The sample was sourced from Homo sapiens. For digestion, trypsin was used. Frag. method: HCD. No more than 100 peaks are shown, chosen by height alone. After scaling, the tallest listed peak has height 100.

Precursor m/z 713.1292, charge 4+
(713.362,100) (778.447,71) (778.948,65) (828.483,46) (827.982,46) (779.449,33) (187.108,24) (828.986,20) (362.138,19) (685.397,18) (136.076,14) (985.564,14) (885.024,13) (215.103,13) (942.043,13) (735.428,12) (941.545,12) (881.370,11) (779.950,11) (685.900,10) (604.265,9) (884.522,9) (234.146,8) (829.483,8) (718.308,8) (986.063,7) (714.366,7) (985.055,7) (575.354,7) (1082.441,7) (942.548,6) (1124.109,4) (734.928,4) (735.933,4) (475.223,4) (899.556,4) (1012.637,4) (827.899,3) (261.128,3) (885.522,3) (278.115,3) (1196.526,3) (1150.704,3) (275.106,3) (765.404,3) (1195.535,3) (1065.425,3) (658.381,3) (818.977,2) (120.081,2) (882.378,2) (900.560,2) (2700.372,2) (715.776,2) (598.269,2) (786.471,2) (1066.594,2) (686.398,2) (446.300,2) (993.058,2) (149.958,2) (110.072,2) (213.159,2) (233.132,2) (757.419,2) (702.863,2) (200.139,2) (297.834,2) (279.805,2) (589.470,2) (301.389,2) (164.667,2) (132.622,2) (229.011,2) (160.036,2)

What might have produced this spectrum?
1. DVM(ox)LENYSNLVSVGYHIIKPDVISK (prob. 0.99)

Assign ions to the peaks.
110.072 is H immonium, 136.076 is Y immonium, 187.108 is a2, 213.159 is LV internal, 215.103 is b2, 233.132 is M(ox)L-CO internal, 234.146 is y2, 261.128 is M(ox)L internal, 278.115 is NY internal, 362.138 is b3, 446.300 is y4, 475.223 is b4, 575.354 is y10^2+, 604.265 is b5, 658.381 is y6, 685.397 is y12^2+, 685.900 is y12^2+ isotope, 686.398 is y12^2+ 2nd isotope, 718.308 is b6, 734.928 is y13^2+, 778.447 is y14^2+, 778.948 is y14^2+ isotope, 779.449 is y14^2+ 2nd isotope, 779.950 is y14^2+ 3rd isotope, 786.471 is y7, 818.977 is y15-H2O^2+, 827.982 is y15^2+, 828.483 is y15^2+ isotope, 828.986 is y15^2+ 2nd isotope, 829.483 is y15^2+ 3rd isotope, 881.370 is b7, 882.378 is b7 isotope, 884.522 is y16^2+, 885.024 is y16^2+ isotope, 885.522 is y16^2+ 2nd isotope, 899.556 is y8, 900.560 is y8 isotope, 941.545 is y17^2+, 942.043 is y17^2+ isotope, 942.548 is y17^2+ 2nd isotope, 985.055 is y18^2+, 985.564 is y18^2+ isotope, 986.063 is y18^2+ 2nd isotope, 1012.637 is y9, 1065.425 is b9-NH3, 1066.594 is y19^2+, 1082.441 is b9, 1195.535 is b10

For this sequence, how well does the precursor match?
The m/z should be 713.1243 in theory, so the error is +6.9 ppm.